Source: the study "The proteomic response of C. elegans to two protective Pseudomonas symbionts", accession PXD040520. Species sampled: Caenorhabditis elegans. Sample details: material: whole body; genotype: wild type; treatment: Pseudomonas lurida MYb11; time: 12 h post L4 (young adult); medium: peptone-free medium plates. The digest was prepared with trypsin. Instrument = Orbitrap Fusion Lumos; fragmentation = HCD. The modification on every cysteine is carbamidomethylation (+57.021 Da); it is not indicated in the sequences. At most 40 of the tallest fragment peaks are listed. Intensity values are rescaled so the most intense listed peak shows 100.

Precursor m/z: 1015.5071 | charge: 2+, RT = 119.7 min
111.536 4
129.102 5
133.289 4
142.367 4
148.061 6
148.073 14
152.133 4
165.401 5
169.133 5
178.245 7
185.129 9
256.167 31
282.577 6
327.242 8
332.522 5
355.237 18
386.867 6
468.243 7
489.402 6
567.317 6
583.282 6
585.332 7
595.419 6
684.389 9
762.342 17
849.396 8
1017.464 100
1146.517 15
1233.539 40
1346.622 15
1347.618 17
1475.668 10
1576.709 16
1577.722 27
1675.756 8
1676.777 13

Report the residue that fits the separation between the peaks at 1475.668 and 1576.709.
The difference is 101.041, which corresponds to threonine (T), residue mass 101.048.

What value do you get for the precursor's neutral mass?
Result 2029.000 Da; calc: (m/z − 1.00728) × 2.

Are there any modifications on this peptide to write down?
The answer is no.

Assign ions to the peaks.
762.342,y6+
1017.464,y9+ +PAS
1146.517,y10+ +E
1233.539,y11+ +S
1346.622,y12+ +L
1475.668,y13+ +E
1576.709,y14+ +T
185.129,b2+ +AI
256.167,b3+ +A
355.237,b4+ +V
684.389,b7+ +VTE
327.242,a4+
1347.618,y12+ isotope
1577.722,y14+ isotope

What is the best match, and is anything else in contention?
AIAVVTELSEPASPCGLCR
Assignment confidence: 0.99

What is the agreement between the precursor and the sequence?
theoretical_mz=1015.5059; error=+1.2 ppm.